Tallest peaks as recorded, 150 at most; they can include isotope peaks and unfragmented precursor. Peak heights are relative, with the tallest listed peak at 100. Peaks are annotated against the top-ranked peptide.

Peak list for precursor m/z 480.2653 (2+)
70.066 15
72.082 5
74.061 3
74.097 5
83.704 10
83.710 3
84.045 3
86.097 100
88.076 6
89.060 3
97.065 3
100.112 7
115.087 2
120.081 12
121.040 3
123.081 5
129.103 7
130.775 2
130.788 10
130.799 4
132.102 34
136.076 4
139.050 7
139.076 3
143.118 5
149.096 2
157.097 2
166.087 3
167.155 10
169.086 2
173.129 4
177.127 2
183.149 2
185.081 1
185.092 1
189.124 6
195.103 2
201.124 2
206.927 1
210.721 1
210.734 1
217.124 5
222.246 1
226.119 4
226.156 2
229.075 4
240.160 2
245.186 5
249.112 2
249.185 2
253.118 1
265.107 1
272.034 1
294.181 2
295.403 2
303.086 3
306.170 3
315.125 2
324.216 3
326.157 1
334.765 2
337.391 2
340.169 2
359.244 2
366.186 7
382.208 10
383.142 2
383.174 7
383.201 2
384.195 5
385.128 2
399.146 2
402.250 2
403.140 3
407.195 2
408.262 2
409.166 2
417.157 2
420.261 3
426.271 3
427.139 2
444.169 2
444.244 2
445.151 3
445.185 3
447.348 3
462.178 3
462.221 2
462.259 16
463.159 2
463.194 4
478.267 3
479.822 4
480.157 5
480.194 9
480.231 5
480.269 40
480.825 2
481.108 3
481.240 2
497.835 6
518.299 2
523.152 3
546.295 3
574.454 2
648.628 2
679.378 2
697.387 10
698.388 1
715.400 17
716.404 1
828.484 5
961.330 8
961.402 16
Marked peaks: 70.066: P immonium | 72.082: V immonium | 86.097: L/I immonium | 132.102: y1 | 226.156: b2 | 407.195: y4 | 480.269: prec++ | 679.378: b7-H2O | 697.387: b7 | 698.388: b7 isotope
Top hit: KPVIDGSML (0.90)
Modified residues: none; Precursor error: +0.3 ppm; Backbone bonds with an ion: 4 of 8; From protein: MAP7 domain-containing protein 3 (MAP7D3, Q8IWC1); Position in protein: 55-63; Organism: Homo sapiens; Precursor neutral mass: 958.516 Da

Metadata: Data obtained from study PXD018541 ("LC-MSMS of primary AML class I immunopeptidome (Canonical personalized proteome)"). The sample under study is from Homo sapiens. Conditions of this sample: material: leukemic blasts; clinical group: acute myeloid leukemia; extract: MHC class I peptides. Take into account that no protease digestion was applied to these peptides. Recorded on Q Exactive HF.